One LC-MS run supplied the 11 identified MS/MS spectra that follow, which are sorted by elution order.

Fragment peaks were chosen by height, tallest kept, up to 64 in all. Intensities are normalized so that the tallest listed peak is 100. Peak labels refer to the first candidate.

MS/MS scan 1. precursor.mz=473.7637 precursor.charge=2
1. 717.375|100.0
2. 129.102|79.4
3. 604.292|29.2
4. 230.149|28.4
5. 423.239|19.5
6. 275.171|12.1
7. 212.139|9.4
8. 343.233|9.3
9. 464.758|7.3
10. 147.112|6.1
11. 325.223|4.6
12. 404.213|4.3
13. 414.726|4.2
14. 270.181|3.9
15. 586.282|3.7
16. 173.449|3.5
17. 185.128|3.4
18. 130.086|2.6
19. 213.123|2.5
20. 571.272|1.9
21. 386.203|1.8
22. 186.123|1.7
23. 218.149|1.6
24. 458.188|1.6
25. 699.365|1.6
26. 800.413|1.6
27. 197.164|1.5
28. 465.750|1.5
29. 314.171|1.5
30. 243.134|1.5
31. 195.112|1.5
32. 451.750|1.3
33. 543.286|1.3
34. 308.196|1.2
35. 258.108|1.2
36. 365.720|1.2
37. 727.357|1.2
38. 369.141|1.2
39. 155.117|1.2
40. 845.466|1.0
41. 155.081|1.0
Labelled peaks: 129.102 = y1-H2O, 130.086 = y1-NH3, 147.112 = y1, 212.139 = b2-H2O, 213.123 = b2-NH3, 218.149 = y2, 230.149 = b2, 243.134 = int LE, 258.108 = int AEG, 275.171 = y3, 314.171 = int LEA, 325.223 = b3-H2O, 343.233 = b3, 386.203 = y4-H2O, 404.213 = y4, 414.726 = y8-NH3^2, 423.239 = y8^2, 464.758 = p-H2O^2, 586.282 = y6-H2O, 604.292 = y6, 699.365 = y7-H2O, 717.375 = y7, 800.413 = b8, 845.466 = y8
Top hit: TKLEAEGAK
Certainty: 99%
Other contenders: -

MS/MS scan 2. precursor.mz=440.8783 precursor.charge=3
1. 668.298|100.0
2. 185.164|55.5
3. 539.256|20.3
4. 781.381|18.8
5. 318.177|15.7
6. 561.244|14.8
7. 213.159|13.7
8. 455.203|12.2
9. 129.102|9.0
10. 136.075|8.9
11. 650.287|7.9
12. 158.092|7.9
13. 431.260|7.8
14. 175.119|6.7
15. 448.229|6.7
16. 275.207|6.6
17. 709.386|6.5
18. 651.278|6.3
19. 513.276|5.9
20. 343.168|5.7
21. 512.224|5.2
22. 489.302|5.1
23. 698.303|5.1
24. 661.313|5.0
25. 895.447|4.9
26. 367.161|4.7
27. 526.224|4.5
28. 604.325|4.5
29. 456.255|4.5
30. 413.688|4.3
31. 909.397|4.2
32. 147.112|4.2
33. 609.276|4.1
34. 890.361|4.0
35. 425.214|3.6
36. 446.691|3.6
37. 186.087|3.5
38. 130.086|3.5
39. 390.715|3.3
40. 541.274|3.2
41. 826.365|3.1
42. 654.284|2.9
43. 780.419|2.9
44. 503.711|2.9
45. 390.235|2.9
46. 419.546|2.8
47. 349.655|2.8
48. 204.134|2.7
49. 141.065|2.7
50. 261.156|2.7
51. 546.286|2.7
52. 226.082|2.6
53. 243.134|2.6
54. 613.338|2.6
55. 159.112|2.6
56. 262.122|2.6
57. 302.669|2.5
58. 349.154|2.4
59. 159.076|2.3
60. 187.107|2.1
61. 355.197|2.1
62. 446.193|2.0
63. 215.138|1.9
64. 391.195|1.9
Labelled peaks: 129.102 = y1-H2O, 130.086 = y1-NH3, 147.112 = y1, 187.107 = y2-NH3, 204.134 = y2, 261.156 = y3, 318.177 = y4, 419.546 = p-CH4SO^3, 431.260 = y5, 456.255 = b4, 513.276 = b5, 546.286 = y6, 661.313 = y7, 826.365 = b8-CH4SO, 890.361 = b8
Top hit: GRIEGM(ox)DDIGGGK
Certainty: 90%
Other contenders: -
Probable second peptide in the scan: VIENSYR (2+, m/z 440.73): 175.119 = y1, 213.159 = b2, 425.214 = y3, 539.256 = y4, 668.298 = y5, 781.381 = y6

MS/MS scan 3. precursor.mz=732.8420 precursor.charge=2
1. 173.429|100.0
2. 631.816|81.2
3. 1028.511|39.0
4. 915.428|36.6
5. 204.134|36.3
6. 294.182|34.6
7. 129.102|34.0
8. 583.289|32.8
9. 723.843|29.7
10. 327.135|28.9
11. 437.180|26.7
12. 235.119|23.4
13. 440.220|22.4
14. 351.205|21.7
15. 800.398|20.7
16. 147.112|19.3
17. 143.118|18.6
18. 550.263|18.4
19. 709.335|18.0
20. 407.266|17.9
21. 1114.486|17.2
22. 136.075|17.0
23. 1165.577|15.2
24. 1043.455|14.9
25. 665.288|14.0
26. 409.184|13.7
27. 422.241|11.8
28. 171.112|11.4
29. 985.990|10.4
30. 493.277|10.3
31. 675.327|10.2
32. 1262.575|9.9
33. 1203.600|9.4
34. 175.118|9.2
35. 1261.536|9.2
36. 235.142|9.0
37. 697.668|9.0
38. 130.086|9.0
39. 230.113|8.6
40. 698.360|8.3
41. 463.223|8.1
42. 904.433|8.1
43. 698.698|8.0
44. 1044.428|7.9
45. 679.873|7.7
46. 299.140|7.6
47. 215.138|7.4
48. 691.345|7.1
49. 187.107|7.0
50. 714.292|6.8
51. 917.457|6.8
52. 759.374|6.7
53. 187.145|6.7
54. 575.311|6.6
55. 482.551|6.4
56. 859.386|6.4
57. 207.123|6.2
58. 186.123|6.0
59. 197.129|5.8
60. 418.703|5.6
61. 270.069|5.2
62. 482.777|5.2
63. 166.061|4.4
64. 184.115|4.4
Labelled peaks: 129.102 = y1-H2O, 130.086 = y1-NH3, 136.075 = imm(Y), 147.112 = y1, 186.123 = y2-H2O, 187.107 = y2-NH3, 204.134 = y2, 207.123 = int PH-CO, 235.119 = int PH, 351.205 = y3, 409.184 = a4, 422.241 = y4, 437.180 = b4, 493.277 = y5, 550.263 = b5, 583.289 = y11^2, 631.816 = y12^2, 665.288 = b6, 675.327 = y13^2, 723.843 = p-H2O^2, 800.398 = y8, 915.428 = y9, 1028.511 = y10, 1043.455 = b10, 1114.486 = b11, 1165.577 = y11, 1261.536 = b12
Top hit: DSPHLDGSYAAFGK
Certainty: 99%
Other contenders: -

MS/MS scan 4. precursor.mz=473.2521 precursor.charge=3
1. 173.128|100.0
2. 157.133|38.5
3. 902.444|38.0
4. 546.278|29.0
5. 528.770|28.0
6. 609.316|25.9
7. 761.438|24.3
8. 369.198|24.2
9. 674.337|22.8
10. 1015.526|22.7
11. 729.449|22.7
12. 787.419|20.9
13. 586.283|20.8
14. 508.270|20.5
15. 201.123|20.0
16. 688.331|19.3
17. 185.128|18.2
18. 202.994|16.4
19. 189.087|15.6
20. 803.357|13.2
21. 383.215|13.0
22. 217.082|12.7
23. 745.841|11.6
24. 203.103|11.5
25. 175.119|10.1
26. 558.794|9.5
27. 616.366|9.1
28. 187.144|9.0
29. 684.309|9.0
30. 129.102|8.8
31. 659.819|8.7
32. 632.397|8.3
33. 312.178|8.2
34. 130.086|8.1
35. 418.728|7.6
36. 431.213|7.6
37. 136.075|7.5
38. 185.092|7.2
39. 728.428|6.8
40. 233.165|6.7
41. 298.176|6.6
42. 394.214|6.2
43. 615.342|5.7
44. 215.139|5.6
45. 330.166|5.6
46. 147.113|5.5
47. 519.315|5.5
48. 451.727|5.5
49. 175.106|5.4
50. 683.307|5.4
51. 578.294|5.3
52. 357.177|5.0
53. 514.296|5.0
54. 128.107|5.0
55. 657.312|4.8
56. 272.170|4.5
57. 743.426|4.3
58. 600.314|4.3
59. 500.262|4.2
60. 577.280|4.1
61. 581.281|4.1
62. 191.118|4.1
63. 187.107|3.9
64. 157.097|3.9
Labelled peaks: 136.075 = imm(Y), 173.128 = a2, 175.106 = int TT-CO, 175.119 = y1, 185.092 = int TT-H2O, 187.144 = int IT-CO, 201.123 = b2, 203.103 = int TT, 215.139 = int IT, 312.178 = y2, 330.166 = int TLD, 357.177 = int DLQ, 383.215 = y3, 394.214 = y6^2, 431.213 = int TTLD, 451.727 = y7^2, 508.270 = y8^2, 546.278 = y4, 558.794 = y9^2, 600.314 = y10-H2O^2, 609.316 = y10^2, 657.312 = y5-NH3, 674.337 = y5, 787.419 = y6, 902.444 = y7, 1015.526 = y8
Top hit: SITTLDLQYAHR
Certainty: 99%
Other contenders: -

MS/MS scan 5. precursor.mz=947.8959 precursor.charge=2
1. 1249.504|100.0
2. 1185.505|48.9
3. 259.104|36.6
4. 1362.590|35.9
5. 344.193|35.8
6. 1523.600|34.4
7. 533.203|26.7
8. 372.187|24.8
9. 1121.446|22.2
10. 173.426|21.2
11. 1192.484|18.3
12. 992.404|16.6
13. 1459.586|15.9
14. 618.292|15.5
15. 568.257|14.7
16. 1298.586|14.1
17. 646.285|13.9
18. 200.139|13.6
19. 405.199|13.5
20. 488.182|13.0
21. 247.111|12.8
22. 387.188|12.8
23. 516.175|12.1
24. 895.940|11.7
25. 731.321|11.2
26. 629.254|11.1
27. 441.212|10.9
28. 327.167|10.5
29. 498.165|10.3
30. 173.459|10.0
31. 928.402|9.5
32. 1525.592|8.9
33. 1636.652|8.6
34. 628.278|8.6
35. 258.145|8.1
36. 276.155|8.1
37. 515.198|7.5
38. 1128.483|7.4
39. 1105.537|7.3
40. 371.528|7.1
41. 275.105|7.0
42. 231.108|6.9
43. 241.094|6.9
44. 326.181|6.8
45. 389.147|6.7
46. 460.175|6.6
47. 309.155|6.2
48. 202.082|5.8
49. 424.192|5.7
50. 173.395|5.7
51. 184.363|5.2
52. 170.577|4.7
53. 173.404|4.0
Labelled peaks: 202.082 = int SN, 231.108 = a3, 241.094 = b3-H2O, 247.111 = int IC[+58.0055]-CO, 258.145 = y2-H2O, 259.104 = b3, 275.105 = int IC[+58.0055], 276.155 = y2, 344.193 = a4, 372.187 = b4, 387.188 = y3-H2O, 389.147 = int NIC[+58.0055], 405.199 = y3, 515.198 = b5-H2O, 516.175 = b5-NH3, 533.203 = b5, 568.257 = y4, 618.292 = a6, 628.278 = b6-H2O, 629.254 = b6-NH3, 646.285 = b6, 731.321 = y5, 928.402 = y7-CH4SO, 992.404 = y7, 1121.446 = y8, 1128.483 = y9-CH4SO, 1185.505 = y10-CH4SO, 1192.484 = y9, 1249.504 = y10, 1298.586 = y11-CH4SO, 1362.590 = y11, 1523.600 = y12
Top hit: GSNIC[+58.0055]IGAENM[+15.9949]YYEEK
Certainty: 90%
Other contenders: -

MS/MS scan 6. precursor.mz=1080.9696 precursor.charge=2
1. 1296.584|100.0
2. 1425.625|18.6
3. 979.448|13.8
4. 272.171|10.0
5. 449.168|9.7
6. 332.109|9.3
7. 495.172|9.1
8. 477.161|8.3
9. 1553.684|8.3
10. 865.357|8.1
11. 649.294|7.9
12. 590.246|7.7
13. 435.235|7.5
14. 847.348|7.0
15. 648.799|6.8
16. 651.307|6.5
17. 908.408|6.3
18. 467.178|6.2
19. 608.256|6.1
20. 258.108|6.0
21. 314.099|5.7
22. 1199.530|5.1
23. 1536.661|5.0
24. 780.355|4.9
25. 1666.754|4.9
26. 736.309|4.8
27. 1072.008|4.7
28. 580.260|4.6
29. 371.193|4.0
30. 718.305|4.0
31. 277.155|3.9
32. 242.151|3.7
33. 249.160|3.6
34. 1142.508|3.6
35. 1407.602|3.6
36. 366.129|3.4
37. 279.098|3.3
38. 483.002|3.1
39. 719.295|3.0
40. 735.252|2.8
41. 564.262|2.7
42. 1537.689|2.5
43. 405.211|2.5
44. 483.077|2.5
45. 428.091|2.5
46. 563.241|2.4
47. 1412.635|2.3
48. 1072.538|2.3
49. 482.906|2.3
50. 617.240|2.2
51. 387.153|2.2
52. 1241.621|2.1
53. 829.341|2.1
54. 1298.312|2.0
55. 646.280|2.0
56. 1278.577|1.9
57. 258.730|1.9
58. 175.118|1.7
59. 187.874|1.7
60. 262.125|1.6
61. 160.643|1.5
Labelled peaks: 175.118 = y1, 242.151 = int LQ, 249.160 = int YL-CO, 258.108 = int QE, 272.171 = y2, 277.155 = int YL, 279.098 = int DY, 314.099 = b3-H2O, 332.109 = b3, 366.129 = int SDY, 371.193 = int LQE, 405.211 = int YLQ, 435.235 = y3, 467.178 = a4, 477.161 = b4-H2O, 495.172 = b4, 563.241 = y9-NH3^2, 580.260 = a5, 590.246 = b5-H2O, 608.256 = b5, 646.280 = int PGYAQE, 648.799 = y11^2, 649.294 = y11^2+i, 651.307 = y5, 718.305 = b6-H2O, 736.309 = b6, 780.355 = y6, 847.348 = b7-H2O, 865.357 = b7, 908.408 = y7, 979.448 = y8, 1142.508 = y9, 1199.530 = y10, 1278.577 = y11-H2O, 1296.584 = y11, 1425.625 = y12, 1536.661 = y13-NH3, 1553.684 = y13, 1666.754 = y14
Top hit: ESDYLQEPGYAQESEYPR
Certainty: 99%
Other contenders: -

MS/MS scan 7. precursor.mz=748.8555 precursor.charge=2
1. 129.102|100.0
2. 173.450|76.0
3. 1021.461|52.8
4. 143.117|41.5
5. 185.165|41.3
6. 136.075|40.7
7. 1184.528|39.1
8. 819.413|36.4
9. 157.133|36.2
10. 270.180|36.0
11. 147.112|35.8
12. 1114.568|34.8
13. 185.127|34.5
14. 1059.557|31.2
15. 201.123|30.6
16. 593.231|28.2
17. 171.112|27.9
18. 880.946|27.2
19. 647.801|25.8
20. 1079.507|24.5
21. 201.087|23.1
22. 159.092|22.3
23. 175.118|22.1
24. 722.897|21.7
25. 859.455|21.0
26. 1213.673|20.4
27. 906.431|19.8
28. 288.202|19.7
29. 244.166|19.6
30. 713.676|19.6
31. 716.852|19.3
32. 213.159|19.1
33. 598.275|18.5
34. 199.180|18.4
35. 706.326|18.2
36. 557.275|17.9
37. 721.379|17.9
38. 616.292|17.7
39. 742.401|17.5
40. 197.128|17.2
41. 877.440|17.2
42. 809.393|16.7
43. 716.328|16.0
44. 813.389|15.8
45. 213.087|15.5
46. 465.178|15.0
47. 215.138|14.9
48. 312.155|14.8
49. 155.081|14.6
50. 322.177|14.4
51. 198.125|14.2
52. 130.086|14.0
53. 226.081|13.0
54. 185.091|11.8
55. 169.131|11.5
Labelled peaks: 136.075 = imm(Y), 157.133 = a2, 175.118 = y1, 185.127 = b2, 465.178 = y3, 593.231 = y4, 647.801 = y10-H2O^2, 706.326 = y5, 819.413 = y6, 906.431 = y7, 1021.461 = y8, 1184.528 = y9
Top hit: ALQYDSLIQEC[+58.0055]R
Certainty: 90%
Other contenders: -

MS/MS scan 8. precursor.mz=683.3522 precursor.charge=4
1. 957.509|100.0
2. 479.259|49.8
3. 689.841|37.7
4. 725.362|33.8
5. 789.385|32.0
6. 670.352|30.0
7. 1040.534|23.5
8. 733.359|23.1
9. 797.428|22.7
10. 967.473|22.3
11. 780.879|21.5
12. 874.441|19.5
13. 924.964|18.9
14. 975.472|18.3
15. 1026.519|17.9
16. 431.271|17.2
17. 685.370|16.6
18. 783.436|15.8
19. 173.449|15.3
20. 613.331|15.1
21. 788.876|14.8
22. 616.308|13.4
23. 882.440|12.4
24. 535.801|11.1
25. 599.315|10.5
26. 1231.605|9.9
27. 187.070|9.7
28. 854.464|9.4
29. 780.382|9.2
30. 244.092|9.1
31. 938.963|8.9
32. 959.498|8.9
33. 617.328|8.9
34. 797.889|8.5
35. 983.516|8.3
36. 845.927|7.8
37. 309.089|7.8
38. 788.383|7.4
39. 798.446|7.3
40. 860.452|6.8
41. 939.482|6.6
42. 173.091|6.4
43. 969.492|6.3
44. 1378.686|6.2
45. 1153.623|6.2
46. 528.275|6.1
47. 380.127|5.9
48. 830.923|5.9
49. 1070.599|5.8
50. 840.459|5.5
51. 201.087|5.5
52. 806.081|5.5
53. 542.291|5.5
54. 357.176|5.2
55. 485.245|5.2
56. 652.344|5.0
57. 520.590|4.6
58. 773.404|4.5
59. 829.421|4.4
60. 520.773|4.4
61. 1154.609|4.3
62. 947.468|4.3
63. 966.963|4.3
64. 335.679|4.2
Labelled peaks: 173.091 = int AE-CO, 187.070 = int GE, 201.087 = int AE, 244.092 = int DQ, 309.089 = int FC[+58.0055], 357.176 = int IGEG, 380.127 = int AFC[+58.0055], 431.271 = y3, 479.259 = y9^2, 520.773 = b12^2, 535.801 = y10^2, 542.291 = b6, 599.315 = y5-H2O, 613.331 = b7, 616.308 = y11^2, 617.328 = y5, 689.841 = y12^2, 725.362 = y13^2, 780.382 = y14-H2O^2, 780.879 = y14-NH3^2, 789.385 = y14^2, 845.927 = y15^2, 854.464 = b10, 860.452 = y8, 874.441 = y16^2, 938.963 = y17^2, 957.509 = y9, 967.473 = y18^2, 983.516 = b11, 1040.534 = b12, 1070.599 = y10, 1153.623 = b13, 1231.605 = y11, 1378.686 = y12
Top hit: KAAEAAAAIGEGLQAFC[+58.0055]IPGSVADQRK
Certainty: 90%
Other contenders: -

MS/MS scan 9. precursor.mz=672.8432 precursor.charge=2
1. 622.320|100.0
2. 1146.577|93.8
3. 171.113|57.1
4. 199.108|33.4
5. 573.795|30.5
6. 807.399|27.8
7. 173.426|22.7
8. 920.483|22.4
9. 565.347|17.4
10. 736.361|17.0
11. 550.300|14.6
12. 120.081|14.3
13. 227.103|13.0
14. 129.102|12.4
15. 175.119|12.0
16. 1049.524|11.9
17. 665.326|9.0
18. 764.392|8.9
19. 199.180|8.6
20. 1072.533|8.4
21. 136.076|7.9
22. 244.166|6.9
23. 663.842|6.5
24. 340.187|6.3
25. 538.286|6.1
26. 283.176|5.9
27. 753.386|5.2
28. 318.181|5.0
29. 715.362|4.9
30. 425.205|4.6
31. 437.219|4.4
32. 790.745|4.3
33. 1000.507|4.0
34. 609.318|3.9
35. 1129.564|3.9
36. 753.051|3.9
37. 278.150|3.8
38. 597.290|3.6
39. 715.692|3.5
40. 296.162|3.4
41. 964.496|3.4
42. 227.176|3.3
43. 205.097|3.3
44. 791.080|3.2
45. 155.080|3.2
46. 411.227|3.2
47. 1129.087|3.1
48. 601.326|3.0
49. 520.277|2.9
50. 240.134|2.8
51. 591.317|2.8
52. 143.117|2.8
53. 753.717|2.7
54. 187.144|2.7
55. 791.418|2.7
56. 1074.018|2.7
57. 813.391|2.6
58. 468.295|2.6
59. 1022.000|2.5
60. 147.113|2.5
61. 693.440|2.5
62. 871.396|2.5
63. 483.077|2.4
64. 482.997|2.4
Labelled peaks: 120.081 = imm(F), 171.113 = a2, 175.119 = y1, 199.108 = b2, 227.103 = int PE, 278.150 = b3-H2O, 296.162 = b3, 340.187 = int PEL, 411.227 = int PELA, 425.205 = b4, 437.219 = y3, 520.277 = b5-H2O, 538.286 = b5, 550.300 = y4, 573.795 = y10^2, 591.317 = b6-H2O, 597.290 = int PELAAD, 609.318 = b6, 622.320 = y11^2, 663.842 = p-H2O^2, 665.326 = y5, 736.361 = y6, 807.399 = y7, 920.483 = y8, 1049.524 = y9, 1129.564 = y10-NH3, 1146.577 = y10
Top hit: TPPELAADIFDR
Certainty: 99%
Other contenders: -
Probable second peptide in the scan: FGILITDESNRITEFEEKPPVPR (4+, m/z 672.61): 205.097 = b2, 318.181 = b3, 468.295 = y4, 565.347 = y5, 693.440 = y6

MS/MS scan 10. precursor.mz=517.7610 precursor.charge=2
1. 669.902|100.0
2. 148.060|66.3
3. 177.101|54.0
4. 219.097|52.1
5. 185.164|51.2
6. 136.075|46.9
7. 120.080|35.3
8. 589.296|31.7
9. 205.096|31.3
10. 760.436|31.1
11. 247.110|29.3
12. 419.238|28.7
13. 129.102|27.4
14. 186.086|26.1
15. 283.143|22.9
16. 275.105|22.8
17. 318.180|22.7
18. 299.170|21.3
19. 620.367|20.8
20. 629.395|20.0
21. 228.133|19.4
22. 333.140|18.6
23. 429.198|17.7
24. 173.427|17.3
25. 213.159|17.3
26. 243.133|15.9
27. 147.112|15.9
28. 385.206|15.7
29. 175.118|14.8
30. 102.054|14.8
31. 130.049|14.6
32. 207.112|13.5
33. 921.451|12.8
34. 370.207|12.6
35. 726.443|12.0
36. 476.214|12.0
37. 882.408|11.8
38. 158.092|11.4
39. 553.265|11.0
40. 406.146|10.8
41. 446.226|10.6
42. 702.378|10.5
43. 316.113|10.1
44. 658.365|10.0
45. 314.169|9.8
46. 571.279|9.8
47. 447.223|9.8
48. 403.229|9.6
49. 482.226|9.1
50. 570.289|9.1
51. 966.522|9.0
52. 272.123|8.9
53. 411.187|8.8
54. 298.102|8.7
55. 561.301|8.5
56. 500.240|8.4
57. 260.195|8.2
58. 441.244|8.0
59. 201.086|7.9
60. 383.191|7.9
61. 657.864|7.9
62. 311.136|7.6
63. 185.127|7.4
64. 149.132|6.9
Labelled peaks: 102.054 = imm(E), 120.080 = imm(F), 130.049 = y1-H2O, 148.060 = y1, 177.101 = a2, 201.086 = y2-H2O, 205.096 = b2, 219.097 = y2, 272.123 = int EAA, 299.170 = int ALN, 314.169 = int IEA, 316.113 = y3-NH3, 318.180 = b3, 333.140 = y3, 370.207 = int AALN, 385.206 = int IEAA, 429.198 = y4-NH3, 446.226 = y4, 447.223 = b4, 561.301 = a6, 570.289 = y6-H2O, 571.279 = b6-H2O, 589.296 = b6, 702.378 = b7
Top hit: GFIEAALNAE
Certainty: 99%
Other contenders: -

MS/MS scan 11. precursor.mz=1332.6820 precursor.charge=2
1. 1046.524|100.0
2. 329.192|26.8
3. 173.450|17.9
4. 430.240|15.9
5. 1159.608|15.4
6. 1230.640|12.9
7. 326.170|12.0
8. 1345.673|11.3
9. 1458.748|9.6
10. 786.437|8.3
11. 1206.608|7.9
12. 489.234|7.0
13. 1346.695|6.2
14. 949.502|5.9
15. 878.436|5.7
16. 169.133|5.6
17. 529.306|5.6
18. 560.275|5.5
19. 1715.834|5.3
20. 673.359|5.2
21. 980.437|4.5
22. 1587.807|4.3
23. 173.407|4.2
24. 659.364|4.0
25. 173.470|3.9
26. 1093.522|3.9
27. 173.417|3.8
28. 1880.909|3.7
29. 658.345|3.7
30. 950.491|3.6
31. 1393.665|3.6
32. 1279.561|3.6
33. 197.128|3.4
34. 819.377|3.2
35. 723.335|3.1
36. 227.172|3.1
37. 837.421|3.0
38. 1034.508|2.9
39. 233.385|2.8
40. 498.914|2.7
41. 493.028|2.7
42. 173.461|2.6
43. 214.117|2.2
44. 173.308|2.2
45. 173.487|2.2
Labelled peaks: 169.133 = int PV-CO, 197.128 = int PV, 227.172 = b2, 326.170 = int PVE, 329.192 = y3, 430.240 = y4, 489.234 = int PVEY, 529.306 = y5, 658.345 = y6, 723.335 = int PVEYAY, 786.437 = b7, 878.436 = y8, 949.502 = b8, 1046.524 = y10, 1159.608 = y11, 1206.608 = b10, 1230.640 = y12, 1345.673 = y13, 1458.748 = y14, 1587.807 = y15, 1715.834 = y16
Top hit: LLPVEYAYQELDALPAGYEVTPGR
Certainty: 99%
Other contenders: -

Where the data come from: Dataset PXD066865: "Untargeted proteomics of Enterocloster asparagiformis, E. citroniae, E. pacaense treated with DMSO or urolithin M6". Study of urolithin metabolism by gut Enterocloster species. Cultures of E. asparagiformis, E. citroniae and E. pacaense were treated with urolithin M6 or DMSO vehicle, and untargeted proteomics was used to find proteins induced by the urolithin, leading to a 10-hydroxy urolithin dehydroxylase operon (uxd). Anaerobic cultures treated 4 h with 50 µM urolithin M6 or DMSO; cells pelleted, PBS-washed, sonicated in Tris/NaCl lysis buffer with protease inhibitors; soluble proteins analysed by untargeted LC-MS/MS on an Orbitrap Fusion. Sample conditions: material: cell lysate; treatment: vehicle (DMSO); time: 4 h. The peptides result from digestion with trypsin. Acquisition was done on Orbitrap Fusion.